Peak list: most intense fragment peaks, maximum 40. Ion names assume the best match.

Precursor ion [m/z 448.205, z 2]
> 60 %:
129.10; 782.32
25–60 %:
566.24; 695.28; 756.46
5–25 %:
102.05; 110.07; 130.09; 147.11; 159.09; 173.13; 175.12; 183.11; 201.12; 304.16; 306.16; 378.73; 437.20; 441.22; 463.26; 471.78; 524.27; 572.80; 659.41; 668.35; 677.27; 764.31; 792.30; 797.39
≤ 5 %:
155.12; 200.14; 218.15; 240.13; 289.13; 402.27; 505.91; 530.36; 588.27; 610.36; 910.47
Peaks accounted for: y1 +R at 175.12; y2 +M at 306.16; y3 +M at 437.20; y4 +E at 566.24; y5 +E at 695.28; y6 +S at 782.32; b2 +LS at 201.12; y2-NH3 at 289.13; y5-H2O at 677.27; y6-H2O at 764.31; b2-H2O at 183.11; a2 at 173.13; imm. E at 102.05
Proposed peptide: LSEEMMR
Confidence: 0.99
Mods: none | Cleavages seen: 6 of 6 | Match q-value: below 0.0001 | Source protein: Redoxin domain protein (Amuc_0260, B2UMF4) | Location: 174-180 | Species: Akkermansia muciniphila
Probably mixed in: AKSDWPEKLAAK, charge 3, m/z 448.58; its peaks: y1 at 147.11; b2 at 200.14; y2 at 218.15; y4 at 402.27; y5 at 530.36; b5 at 588.27; y6 at 659.41; y7 at 756.46

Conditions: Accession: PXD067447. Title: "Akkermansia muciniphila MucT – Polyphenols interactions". This one is from Akkermansia muciniphila ATCC BAA-835. Experimental condition: strain: MucT (ATCC BAA-835); material: cells; medium: basal medium; treatment: vehicle control; time: 21 h. Cleaved with trypsin. Note that the data were acquired on Orbitrap Exploris 480 with HCD fragmentation.